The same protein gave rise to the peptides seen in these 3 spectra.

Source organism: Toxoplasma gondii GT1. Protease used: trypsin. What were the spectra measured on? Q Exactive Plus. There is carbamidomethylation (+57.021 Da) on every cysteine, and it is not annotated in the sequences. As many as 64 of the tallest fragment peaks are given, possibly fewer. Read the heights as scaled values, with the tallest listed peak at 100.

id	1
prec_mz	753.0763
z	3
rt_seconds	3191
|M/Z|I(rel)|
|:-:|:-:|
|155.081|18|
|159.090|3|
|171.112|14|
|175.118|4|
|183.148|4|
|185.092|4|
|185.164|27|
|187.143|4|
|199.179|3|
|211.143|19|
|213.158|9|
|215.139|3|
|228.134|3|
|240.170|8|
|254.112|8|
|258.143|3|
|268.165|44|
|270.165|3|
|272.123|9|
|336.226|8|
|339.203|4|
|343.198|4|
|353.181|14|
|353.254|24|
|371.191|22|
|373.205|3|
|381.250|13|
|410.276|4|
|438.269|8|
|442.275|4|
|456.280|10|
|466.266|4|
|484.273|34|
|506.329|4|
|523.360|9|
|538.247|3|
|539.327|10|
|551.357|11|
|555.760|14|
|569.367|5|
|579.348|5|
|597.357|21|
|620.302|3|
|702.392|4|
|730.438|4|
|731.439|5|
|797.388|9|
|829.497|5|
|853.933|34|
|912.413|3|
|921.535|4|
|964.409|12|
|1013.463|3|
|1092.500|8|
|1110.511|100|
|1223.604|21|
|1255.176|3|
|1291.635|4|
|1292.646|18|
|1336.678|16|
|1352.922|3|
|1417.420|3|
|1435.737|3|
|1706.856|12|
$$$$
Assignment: AVGPLIPSSVIIPTDMKDFEK (near certain, 99%)
Peak identities: 171.112 -> b2+, 228.134 -> b3+, 254.112 -> internal PSS-H2O, 258.143 -> y2-H2O+, 268.165 -> internal GPL, 272.123 -> internal PSS, 371.191 -> internal PSSV, 381.250 -> internal GPLI, 410.276 -> a5+, 438.269 -> b5+, 484.273 -> internal PSSVI, 523.360 -> a6+, 538.247 -> y4+, 551.357 -> b6+, 555.760 -> y9++, 597.357 -> internal PSSVII, 797.388 -> y6+, 853.933 -> y15++, 912.413 -> y7+, 921.535 -> b10+, 1013.463 -> y8+, 1092.500 -> y9-H2O+, 1110.511 -> y9+, 1223.604 -> y10+, 1336.678 -> y11+, 1435.737 -> y12+, 1706.856 -> y15+

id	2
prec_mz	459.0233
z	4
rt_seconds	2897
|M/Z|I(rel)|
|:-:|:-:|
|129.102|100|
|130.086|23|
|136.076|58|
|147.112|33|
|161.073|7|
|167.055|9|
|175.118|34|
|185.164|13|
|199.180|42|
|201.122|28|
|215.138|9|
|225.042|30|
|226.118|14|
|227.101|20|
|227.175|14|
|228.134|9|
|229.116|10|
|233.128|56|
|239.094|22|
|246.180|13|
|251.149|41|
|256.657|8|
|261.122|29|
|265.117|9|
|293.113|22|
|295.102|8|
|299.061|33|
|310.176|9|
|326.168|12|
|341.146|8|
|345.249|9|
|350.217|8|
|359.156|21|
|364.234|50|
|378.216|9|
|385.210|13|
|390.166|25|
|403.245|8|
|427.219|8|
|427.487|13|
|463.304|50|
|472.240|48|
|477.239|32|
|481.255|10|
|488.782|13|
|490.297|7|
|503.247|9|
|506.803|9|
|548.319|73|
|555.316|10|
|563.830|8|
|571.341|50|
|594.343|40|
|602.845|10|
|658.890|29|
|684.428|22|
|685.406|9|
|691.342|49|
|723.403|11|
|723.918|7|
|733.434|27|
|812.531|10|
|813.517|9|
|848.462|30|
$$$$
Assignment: LHLVMINAEKLPEVVK (near certain, 99%)
Peak identities: 129.102 -> y1-H2O+, 130.086 -> y1-NH3+, 147.112 -> y1+, 246.180 -> y2+, 251.149 -> b2+, 326.168 -> internal PEV, 345.249 -> y3+, 350.217 -> internal HLV, 364.234 -> b3+, 463.304 -> b4+, 481.255 -> internal HLVM, 506.803 -> y9++, 555.316 -> y10-NH3++, 563.830 -> y10++, 571.341 -> y5+, 594.343 -> b5+, 684.428 -> y6+, 812.531 -> y7+

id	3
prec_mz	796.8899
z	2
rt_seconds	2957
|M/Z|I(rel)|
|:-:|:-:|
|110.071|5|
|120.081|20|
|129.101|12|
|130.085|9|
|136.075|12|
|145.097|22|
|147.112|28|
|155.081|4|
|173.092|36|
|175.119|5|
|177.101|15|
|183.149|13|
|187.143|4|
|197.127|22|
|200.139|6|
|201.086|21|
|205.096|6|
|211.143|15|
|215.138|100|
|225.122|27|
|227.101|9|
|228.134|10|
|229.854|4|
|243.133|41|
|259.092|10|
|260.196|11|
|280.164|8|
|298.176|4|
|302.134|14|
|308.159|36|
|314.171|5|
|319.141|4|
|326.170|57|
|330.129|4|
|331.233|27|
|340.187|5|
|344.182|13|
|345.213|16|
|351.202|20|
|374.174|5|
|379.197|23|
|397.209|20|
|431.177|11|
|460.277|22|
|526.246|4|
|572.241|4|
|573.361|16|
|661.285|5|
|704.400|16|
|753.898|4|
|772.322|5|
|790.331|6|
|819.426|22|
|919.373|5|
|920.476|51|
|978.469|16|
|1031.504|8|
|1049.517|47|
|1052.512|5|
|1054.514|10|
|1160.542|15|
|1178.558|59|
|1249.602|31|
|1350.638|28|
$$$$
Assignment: ELTAEETDMLEALK (near certain, 99%)
Peak identities: 129.101 -> y1-H2O+, 130.085 -> y1-NH3+, 145.097 -> internal TA-CO, 147.112 -> y1+, 155.081 -> internal TA-H2O, 173.092 -> internal TA, 201.086 -> internal AE, 215.138 -> a2+, 225.122 -> b2-H2O+, 243.133 -> b2+, 259.092 -> internal EE, 260.196 -> y2+, 302.134 -> internal TAE, 314.171 -> internal LEA, 326.170 -> b3-H2O+, 330.129 -> internal AEE, 331.233 -> y3+, 344.182 -> b3+, 374.174 -> internal MLE, 397.209 -> b4-H2O+, 431.177 -> internal TAEE, 460.277 -> y4+, 526.246 -> b5-H2O+, 573.361 -> y5+, 704.400 -> y6+, 819.426 -> y7+, 920.476 -> y8+, 1031.504 -> y9-H2O+, 1049.517 -> y9+, 1160.542 -> y10-H2O+, 1178.558 -> y10+, 1249.602 -> y11+, 1350.638 -> y12+

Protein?
Putative thioredoxin (TGGT1_209950, A0A125YJX1).

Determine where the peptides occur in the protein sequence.
AVGPLIPSSVIIPTDMKDFEK (137-157), LHLVMINAEKLPEVVK (192-207), ELTAEETDMLEALK (306-319).

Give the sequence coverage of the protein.
In residues: 51 of 424, or 12%.